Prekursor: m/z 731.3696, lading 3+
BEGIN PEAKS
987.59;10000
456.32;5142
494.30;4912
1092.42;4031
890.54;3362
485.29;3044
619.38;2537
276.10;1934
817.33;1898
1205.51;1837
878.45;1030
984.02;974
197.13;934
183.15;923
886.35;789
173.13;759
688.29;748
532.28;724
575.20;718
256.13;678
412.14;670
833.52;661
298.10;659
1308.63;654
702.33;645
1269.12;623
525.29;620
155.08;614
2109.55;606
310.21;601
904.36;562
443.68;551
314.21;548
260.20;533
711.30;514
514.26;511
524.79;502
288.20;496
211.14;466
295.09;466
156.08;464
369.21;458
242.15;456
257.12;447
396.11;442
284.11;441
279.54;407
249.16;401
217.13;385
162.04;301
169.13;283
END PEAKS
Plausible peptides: {"C[+57.0215]HNYLESMGLPGTLYPVIK": "99%"}
Formula: C99H154N24O28S2
Explained intensity: 79%
Cleavages seen: 13 of 18
From protein: DNA-binding protein Ikaros (IKZF1, Q13422)
Location: 223-241
Species: Homo sapiens
Measured neutral mass: 2191.087 Da
Order taken from the database: C1-H2, M8-G9, T13-L14, P16-V17, I18-K19
Annotated peaks:
- 155.08: PG internal
- 169.13: PV-CO internal
- 183.15: LP-CO internal
- 197.13: PV internal
- 211.14: LP internal
- 256.13: PGT internal
- 260.20: y(2)
- 276.10: SMG internal
- 298.10: b(2)
- 310.21: PVI internal
- 412.14: b(3)
- 443.68: b(7)-H2O 2+
- 456.32: y(4)
- 485.29: y(9)-H2O 2+
- 494.30: y(9) 2+
- 532.28: PGTLY internal
- 575.20: b(4)
- 619.38: y(5)
- 688.29: b(5)
- 817.33: b(6)
- 833.52: y(7)
- 886.35: b(7)-H2O
- 890.54: y(8)
- 904.36: b(7)
- 987.59: y(9)
- 1092.42: b(9)
- 1205.51: b(10)

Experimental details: This sample is of Homo sapiens origin. Experimental condition: material: peripheral blood mononuclear cell nuclear extract; treatment: none (nuclear proteome); extract: nuclear extract, FASP digest; method: label-free, SAX fractionation; fraction: SAX pH 5. The digesting enzyme was trypsin. Fragmentation type: HCD.